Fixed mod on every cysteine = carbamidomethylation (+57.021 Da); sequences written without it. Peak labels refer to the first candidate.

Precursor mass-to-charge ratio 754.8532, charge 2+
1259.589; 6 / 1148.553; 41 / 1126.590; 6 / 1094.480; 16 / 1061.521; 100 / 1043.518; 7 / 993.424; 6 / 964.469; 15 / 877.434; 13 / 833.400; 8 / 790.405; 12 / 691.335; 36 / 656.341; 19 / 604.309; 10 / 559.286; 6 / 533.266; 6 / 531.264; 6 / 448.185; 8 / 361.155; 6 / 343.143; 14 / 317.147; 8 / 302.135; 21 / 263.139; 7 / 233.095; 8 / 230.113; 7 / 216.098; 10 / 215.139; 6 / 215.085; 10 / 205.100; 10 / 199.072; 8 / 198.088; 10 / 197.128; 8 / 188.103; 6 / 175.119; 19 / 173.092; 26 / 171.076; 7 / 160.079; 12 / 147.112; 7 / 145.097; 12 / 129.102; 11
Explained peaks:
y1: 175.119
internal-QS-CO: 188.103
internal-QS-H2O: 198.088
a2: 205.100
b2-H2O: 215.085
internal-QS: 216.098
internal-TQ: 230.113
b2: 233.095
internal-TQS: 317.147
b3-H2O: 343.143
b3: 361.155
b4: 448.185
y11²⁺: 531.264
y5: 533.266
y6: 604.309
y7: 691.335
y8: 790.405
y9: 877.434
y10: 964.469
y11-H2O: 1043.518
y11: 1061.521
y12: 1148.553
y13-NH3: 1259.589
Sequence: MTQSPSSVSASVGDR
How sure: very high
Modified residues: none
Bond coverage: 10 of 14
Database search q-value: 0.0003
Neutral mass: 1507.692 Da

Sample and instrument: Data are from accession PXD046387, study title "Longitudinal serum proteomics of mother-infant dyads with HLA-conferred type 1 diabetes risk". Sample: Homo sapiens. The sample: material: cord blood serum; clinical group: HLA-conferred type 1 diabetes risk; time: birth. The enzyme used for digestion was trypsin. Spectra from Q Exactive HF, fragmentation method HCD.